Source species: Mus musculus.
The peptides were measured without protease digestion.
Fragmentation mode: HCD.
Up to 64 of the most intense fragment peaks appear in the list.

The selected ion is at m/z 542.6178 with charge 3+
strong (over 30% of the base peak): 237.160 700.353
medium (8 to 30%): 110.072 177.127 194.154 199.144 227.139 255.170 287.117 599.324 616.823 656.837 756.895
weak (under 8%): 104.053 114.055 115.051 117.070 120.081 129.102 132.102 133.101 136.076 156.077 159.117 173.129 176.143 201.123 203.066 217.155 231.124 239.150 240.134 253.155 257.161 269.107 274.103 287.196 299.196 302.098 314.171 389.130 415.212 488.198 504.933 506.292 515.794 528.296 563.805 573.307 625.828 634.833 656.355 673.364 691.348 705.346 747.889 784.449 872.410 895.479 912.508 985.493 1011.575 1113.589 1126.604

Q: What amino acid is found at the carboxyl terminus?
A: It is methionine (M).

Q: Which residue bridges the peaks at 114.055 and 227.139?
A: Taking the difference yields 113.084, in agreement with leucine or isoleucine (L/I), residue mass 113.084.

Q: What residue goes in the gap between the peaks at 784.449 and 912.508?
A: Gap: 128.059 | Match: glutamine (Q) | Residue mass: 128.059

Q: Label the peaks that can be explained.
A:
* 700.35 = y(12)^2+
* 287.12 = y(2)
* 656.84 = y(11)^2+
* 227.14 = b(2)
* 599.32 = y(10)^2+
* 110.07 = imm H
* 756.90 = y(13)^2+
* 199.14 = a(2)
* 114.06 = b(1)
* 173.13 = int(LS-CO)
* 506.29 = y(8)^2+
* 389.13 = int(SDAD)
* 201.12 = int(LS)
* 415.21 = y(3)
* 203.07 = int(SD)
* 784.45 = y(6)
* 563.81 = y(9)^2+
* 302.10 = int(DAD)
* 691.35 = y(12)-H2O^2+
* 912.51 = y(7)
* 504.93 = y(13)^3+
* 656.36 = y(5)
* 269.11 = y(2)-H2O
* 274.10 = int(SDA)
* 257.16 = int(QK)
* 1126.60 = y(9)
* 104.05 = imm M
* 747.89 = y(13)-H2O^2+
* 528.30 = y(4)
* 314.17 = b(3)
* 1011.58 = y(8)
* 895.48 = y(7)-NH3

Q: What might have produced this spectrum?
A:
1. [+42.0106]-ALSDADVQKQIKHM - 0.99